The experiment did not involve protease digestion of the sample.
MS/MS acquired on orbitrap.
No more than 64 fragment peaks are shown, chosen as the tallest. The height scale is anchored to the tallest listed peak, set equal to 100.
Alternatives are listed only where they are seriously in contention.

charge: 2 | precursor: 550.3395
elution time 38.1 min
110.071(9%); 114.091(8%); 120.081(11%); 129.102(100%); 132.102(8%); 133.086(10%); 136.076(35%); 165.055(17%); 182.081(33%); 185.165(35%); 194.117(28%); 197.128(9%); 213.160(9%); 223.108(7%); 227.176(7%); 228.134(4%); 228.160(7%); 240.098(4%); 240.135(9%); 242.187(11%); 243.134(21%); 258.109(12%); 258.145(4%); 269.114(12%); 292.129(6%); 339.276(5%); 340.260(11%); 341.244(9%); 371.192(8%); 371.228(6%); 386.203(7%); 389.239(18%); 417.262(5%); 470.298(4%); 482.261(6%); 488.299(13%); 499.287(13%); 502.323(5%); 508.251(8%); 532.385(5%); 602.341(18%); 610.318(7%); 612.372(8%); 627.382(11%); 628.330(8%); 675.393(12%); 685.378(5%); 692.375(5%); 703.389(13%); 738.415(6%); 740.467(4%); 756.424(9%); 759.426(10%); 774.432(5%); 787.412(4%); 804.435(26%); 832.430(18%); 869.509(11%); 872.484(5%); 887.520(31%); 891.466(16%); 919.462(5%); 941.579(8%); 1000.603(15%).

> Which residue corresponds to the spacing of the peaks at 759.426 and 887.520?
Taking the difference yields 128.094, in agreement with lysine (K), residue mass 128.095.

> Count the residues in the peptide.
Residue count: 9.

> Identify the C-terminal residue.
Leucine or isoleucine, L/I.

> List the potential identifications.
VLKEQIKEL
Posterior probability: 99%

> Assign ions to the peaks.
ion	m/z
y1	132.10
y3	389.24
y4	502.32
y6	759.43
y7	887.52
y8	1000.60
b2	213.16
b4	470.30
y1-H2O	114.09
y2-H2O	243.13
y3-H2O	371.23
y5-H2O	612.37
y7-H2O	869.51
a2	185.17
internal EQI	371.19
internal KEQ	386.20
internal LKEQ	499.29
Another precursor seems to contribute: RIFANTESY/2 at m/z 550.77, with y1 182.08, y2 269.11, b3 417.26, b4 488.30, b5 602.34, b6 703.39, b7 832.43, b8 919.46